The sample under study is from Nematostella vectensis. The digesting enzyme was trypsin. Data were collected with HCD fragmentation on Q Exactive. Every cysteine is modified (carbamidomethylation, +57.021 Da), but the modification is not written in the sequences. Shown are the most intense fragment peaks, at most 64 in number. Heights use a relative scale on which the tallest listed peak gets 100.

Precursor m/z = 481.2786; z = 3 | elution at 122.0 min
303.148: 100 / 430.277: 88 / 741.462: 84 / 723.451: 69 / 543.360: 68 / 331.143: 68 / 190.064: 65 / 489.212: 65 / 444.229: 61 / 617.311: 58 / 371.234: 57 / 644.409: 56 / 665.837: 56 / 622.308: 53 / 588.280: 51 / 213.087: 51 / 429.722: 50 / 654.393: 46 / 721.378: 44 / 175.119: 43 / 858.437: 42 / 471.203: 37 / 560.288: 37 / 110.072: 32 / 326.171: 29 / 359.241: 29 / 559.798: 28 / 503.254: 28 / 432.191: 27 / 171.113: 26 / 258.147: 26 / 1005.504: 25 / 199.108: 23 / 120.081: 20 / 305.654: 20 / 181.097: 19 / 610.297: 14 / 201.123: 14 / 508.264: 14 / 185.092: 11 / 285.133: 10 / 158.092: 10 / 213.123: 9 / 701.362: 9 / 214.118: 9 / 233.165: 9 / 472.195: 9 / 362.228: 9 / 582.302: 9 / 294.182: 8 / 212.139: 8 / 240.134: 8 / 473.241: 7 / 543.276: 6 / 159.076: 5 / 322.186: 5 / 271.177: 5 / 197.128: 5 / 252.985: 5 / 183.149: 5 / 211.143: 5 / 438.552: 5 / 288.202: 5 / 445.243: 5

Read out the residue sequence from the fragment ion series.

Charge 3+ and m/z 481.2786 put the neutral mass of the precursor at 1440.814 Da.

y ladder, starting at 19.018 for water plus a proton, read from the C-terminus:
y1 175.119: +156.101 = R
y2 322.186: +147.067 = F
y3 508.264: +186.078 = W
y4 622.308: +114.044 = N
y5 721.378: +99.070 = V
y6 858.437: +137.059 = H
y7 1005.504: +147.067 = F
From the final y ion to the whole peptide (MH+): 436.32 = a stretch that the mass alone does not identify

These steps get as far as [436.32]FHVNWFR, leaving the gaps open.

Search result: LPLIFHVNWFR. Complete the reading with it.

Gap 436.32 -> LPLI (436.305)
Peptide mass: 1440.803 Da (calculated).

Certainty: probable
Peak annotations: 110.07 = imm. H; 120.08 = imm. F; 158.09 = y1-NH3; 175.12 = y1; 183.15 = a2; 211.14 = b2; 303.15 = y4-NH3^2; 322.19 = y2; 429.72 = y6^2; 503.25 = y7^2; 508.26 = y3; 559.80 = y8^2; 622.31 = y4; 721.38 = y5; 858.44 = y6; 1005.50 = y7